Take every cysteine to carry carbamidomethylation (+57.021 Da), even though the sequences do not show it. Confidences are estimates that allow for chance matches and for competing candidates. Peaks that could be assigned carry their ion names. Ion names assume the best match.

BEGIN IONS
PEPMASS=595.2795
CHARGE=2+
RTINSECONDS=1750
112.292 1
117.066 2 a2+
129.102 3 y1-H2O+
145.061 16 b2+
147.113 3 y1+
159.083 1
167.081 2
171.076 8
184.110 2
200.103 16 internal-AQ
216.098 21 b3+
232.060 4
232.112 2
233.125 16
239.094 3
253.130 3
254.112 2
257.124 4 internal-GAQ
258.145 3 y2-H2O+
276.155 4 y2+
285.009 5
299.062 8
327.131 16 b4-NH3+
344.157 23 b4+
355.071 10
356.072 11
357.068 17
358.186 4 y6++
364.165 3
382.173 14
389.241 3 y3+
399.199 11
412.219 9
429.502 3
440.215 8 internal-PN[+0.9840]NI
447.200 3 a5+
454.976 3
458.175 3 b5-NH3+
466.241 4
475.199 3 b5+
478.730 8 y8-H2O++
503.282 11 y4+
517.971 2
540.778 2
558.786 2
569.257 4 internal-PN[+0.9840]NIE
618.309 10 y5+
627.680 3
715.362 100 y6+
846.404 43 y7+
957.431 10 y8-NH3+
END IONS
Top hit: SGAQMPN[+0.9840]NIEK - 0.95
Chemical formula: C48H80N14O19S
Precursor error: -0.0 ppm
Share of listed intensity explained: 68%
Backbone bonds with an ion: 9 of 10
Neutral mass: 1188.544 Da

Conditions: The origin of the sample is Homo sapiens. Digestion: trypsin. The peptide ions were fragmented by HCD.